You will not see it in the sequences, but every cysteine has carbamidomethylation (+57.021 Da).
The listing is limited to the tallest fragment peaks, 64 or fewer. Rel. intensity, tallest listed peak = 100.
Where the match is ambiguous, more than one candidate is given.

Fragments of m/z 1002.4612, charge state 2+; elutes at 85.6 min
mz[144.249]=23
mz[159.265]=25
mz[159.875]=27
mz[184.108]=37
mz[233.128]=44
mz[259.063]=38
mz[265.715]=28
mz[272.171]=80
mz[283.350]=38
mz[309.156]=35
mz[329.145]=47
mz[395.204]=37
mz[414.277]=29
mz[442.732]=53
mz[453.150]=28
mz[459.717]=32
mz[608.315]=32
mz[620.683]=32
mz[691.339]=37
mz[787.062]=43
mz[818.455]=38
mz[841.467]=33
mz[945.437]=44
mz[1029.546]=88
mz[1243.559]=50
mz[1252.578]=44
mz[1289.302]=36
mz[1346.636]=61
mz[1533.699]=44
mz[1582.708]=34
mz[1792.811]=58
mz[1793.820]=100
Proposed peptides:
1. NPPYGEDDSPNPLNVYGR | 90%
Calculated monoisotopic mass: 2002.9021 Da
Intensity explained: 39%
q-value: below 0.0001
Protein match: Methionine adenosyltransferase 2 subunit beta (mat2b, A0A8C4F535)
Position in protein: 144-161
Measured neutral mass: 2002.908 Da
Residues the ladder does not order: Y4-E6, D7-S9, P10-N11, P12-L13, N14-V15, Y16-R18
What each peak is: 184.108 a(2); 309.156 b(3); 395.204 y(3); 608.315 y(5); 818.455 y(7); 945.437 y(17)^2+; 1029.546 y(9); 1346.636 y(12); 1792.811 y(16); 1793.820 y(16) M+1

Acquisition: The sample originates from Dicentrarchus labrax. Conditions of this sample: material: liver; time: 85 days of feeding. The protein sample was treated with trypsin for digestion. Acquisition was done on Q Exactive.